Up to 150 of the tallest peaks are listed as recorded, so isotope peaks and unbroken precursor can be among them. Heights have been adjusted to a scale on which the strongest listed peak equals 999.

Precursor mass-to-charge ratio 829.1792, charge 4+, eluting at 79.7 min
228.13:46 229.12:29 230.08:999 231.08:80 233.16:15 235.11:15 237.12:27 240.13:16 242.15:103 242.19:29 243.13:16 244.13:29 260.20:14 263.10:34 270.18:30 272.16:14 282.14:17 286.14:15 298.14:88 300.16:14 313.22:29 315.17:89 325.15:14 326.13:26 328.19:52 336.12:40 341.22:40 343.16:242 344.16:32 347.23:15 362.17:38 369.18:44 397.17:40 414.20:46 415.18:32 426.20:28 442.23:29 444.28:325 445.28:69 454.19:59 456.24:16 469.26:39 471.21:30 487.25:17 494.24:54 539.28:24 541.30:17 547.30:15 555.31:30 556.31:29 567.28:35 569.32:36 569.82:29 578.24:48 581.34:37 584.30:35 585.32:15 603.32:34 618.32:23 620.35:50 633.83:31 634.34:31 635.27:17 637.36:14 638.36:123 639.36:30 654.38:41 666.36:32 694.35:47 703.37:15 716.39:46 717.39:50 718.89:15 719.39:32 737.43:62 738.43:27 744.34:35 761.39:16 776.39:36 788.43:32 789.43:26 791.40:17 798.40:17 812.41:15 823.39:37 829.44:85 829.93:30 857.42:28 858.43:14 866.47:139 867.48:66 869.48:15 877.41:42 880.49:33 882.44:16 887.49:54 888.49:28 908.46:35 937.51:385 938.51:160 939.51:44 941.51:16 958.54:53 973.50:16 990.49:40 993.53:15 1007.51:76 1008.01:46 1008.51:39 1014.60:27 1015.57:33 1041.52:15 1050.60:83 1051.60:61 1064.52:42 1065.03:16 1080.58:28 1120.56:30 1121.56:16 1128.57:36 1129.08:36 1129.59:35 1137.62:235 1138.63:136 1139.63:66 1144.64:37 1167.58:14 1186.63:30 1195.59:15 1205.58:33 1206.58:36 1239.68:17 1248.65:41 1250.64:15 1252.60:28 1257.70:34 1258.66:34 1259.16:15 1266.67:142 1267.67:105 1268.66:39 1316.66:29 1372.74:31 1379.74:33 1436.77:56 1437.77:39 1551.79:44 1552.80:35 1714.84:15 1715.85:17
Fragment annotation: 260.20 [y(2) +IK]; 347.23 [y(3) +S]; 444.28 [y(4) +P]; 638.36 [y(5) +H[Carbamidomethyl]]; 737.43 [y(6) +V]; 866.47 [y(7) +E]; 937.51 [y(8) +A]; 469.26 [y(8)++]; 1050.60 [y(9) +I]; 1137.62 [y(10) +S]; 569.32 [y(10)++]; 1266.67 [y(11) +E]; 633.83 [y(11)++]; 1379.74 [y(12) +L]; 1436.77 [y(13) +G]; 718.89 [y(13)++]; 1551.79 [y(14) +D]; 1714.84 [y(15) +Y]; 908.46 [y(16)++ +T]; 1007.51 [y(18)++ +PT]; 1064.52 [y(19)++ +N]; 1128.57 [y(20)++ +K]; 1258.66 [y(22)++ +FL]; 230.08 [b(2) +DN]; 343.16 [b(3) +I]; 414.20 [b(4) +A]; 471.21 [b(5) +G]; 584.30 [b(6) +L]; 798.40 [b(8) +VD]; 1186.63 [b(11) +FLK]; 242.19 [y(2)-H2O]; 620.35 [y(5)-H2O]; 1248.65 [y(11)-H2O]; 325.15 [b(3)-H2O]; 326.13 [b(3)-NH3]; 397.17 [b(4)-NH3]; 454.19 [b(5)-NH3]; 567.28 [b(6)-NH3]; 1041.52 [b(10)-NH3]; 585.32 [b(11)-NH3++]; 791.40 [b(15)-H2O++]; 315.17 [a(3)]; 228.13 [int NI]; 229.12 [int EV]; 235.11 [int DF-CO]; 242.15 [int IAG]; 243.13 [int LE]; 263.10 [int DF]; 270.18 [int GLV]; 272.16 [int SIA]; 282.14 [int PTT-H2O]; 286.14 [int DGL]; 300.16 [int PTT]; 328.19 [int LVD]; 336.12 [int YDG]; 341.22 [int AGLV]; 362.17 [int VDF]; 415.18 [int DGLE]; 494.24 [int AEVH[Carbamidomethyl]]; 635.27 [int PTTYDG]; 231.08 [b(2) M+1]; 344.16 [b(3) M+1]; 445.28 [y(4) M+1]; 569.82 [y(10)++ M+1]; 634.34 [y(11)++ M+1]; 639.36 [y(5) M+1]; 738.43 [y(6) M+1]; 867.48 [y(7) M+1]; 938.51 [y(8) M+1]; 939.51 [y(8) M+2]; 1008.01 [y(18)++ M+1]; 1008.51 [y(18)++ M+2]; 1051.60 [y(9) M+1]; 1065.03 [y(19)++ M+1]; 1129.08 [y(20)++ M+1]; 1129.59 [y(20)++ M+2]; 1138.63 [y(10) M+1]; 1139.63 [y(10) M+2]; 1259.16 [y(22)++ M+1]; 1267.67 [y(11) M+1]; 1268.66 [y(11) M+2]; 1437.77 [y(13) M+1]; 1552.80 [y(14) M+1]; 1715.85 [y(15) M+1]
Interpretation: DNIAGLVDFLKNPTTYDGLESIAEVH[Carbamidomethyl]PSIK
Assignment confidence: fair

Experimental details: Source organism: Phaeodactylum tricornutum. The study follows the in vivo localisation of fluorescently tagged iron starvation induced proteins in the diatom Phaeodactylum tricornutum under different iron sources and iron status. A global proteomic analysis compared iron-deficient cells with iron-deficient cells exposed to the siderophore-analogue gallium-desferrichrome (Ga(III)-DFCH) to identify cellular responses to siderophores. Sample conditions: material: cells. enzyme=trypsin. MS used: Q Exactive Plus.